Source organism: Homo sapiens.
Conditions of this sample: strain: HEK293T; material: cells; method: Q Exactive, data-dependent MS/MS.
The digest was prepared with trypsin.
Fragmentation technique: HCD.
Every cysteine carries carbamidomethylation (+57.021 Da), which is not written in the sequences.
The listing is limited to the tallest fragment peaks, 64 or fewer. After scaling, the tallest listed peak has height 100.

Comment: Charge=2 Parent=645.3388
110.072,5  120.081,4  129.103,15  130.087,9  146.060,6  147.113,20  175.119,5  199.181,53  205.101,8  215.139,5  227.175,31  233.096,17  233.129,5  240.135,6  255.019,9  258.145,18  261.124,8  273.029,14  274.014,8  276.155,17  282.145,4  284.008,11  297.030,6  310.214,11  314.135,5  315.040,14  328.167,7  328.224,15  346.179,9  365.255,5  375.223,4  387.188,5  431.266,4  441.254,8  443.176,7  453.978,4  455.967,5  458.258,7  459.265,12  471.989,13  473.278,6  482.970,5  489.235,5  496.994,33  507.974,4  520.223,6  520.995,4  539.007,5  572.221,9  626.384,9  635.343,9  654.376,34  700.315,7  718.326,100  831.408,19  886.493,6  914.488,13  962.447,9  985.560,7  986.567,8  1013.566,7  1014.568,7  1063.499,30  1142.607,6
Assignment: ILTMIPTDEEK
ID confidence: confident, 99%
Monoisotopic mass: 1288.6585 Da
Intensity explained: 59%
Backbone bonds with an ion: 7 of 10
Organism: Homo sapiens
Precursor neutral mass: 1288.663 Da
Fragment annotation: 129.103 = y1-18; 130.087 = y1-17; 147.113 = y1; 199.181 = a2; 205.101 = internal TM-28; 215.139 = internal LT; 227.175 = b2; 233.096 = internal TM; 258.145 = y2-18; 276.155 = y2; 310.214 = b3-18; 314.135 = internal PTD; 328.167 = internal LTM-18; 328.224 = b3; 346.179 = internal LTM; 387.188 = y3-18; 431.266 = a4; 441.254 = b4-18; 443.176 = internal PTDE; 459.265 = b4; 520.223 = y4; 572.221 = internal PTDEE; 700.315 = y6-18; 718.326 = y6; 831.408 = y7; 962.447 = y8; 1063.499 = y9